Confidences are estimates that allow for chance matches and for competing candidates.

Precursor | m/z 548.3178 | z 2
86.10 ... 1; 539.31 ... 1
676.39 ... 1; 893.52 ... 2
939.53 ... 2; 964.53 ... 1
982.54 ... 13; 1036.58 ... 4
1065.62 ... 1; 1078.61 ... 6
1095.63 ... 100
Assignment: RPRPVSPSSL 60%
Neutral mass: 1094.621 Da
Ions assigned:
86.10,immonium L/I
539.31,precursor-H2O++
676.39,b6-NH3+
939.53,y9+
964.53,b9+
1095.63,precursor+

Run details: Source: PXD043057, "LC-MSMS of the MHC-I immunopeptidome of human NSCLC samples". The sample analysed here came from Homo sapiens. The sample: material: lung tumor tissue; clinical group: non-small cell lung carcinoma; extract: MHC class I immunoprecipitation (W6/32), eluted peptides. No protease step here; the peptides were measured undigested. Data were collected on orbitrap.